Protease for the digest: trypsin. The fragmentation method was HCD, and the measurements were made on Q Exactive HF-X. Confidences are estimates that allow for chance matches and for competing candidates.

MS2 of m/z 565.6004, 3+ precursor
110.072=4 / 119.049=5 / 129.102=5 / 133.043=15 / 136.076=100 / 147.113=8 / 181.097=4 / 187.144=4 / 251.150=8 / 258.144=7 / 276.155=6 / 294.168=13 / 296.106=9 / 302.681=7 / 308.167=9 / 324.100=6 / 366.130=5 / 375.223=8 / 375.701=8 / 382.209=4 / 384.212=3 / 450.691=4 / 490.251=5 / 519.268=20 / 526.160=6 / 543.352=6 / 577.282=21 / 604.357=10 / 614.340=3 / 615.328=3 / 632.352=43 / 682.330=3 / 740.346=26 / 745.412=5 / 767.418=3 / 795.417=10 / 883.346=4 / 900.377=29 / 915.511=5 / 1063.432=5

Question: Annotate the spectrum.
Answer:
y(1) +K 147.113
y(2) +E 276.155
y(3) +V 375.223
y(4) +D 490.251
y(5) +S 577.282
y(6) +Y 740.346
y(7) +C[+57.0215] 900.377
y(7) 2+ 450.691
y(8) +Y 1063.432
b(2) +IH 251.150
b(5) +GPN 519.268
b(6) +L 632.352
b(7) +Y 795.417
y(1)-H2O 129.102
y(2)-H2O 258.144
y(7)-NH3 883.346
b(6)-H2O 614.340
b(6)-NH3 615.328
a(6) 604.357
a(7) 767.418
internal YC[+57.0215]-CO 296.106
internal YC[+57.0215] 324.100
internal YSD 366.130
internal GPNL 382.209
internal C[+57.0215]YSD 526.160
H immonium 110.072
C(cam) immonium 133.043
Y immonium 136.076

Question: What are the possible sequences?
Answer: IHGPNLYC[+57.0215]YSDVEK, probability 0.99

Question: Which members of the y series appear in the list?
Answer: y1, y2, y3, y4, y5, y6, y7 and y8.

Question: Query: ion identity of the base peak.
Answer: m/z 136.076 is assigned as Y immonium, that is, the immonium ion of tyrosine.

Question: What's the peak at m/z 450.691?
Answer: The identity of the m/z 450.691 peak is y(7) 2+: the last 7 residues (CYSDVEK), charge 2+.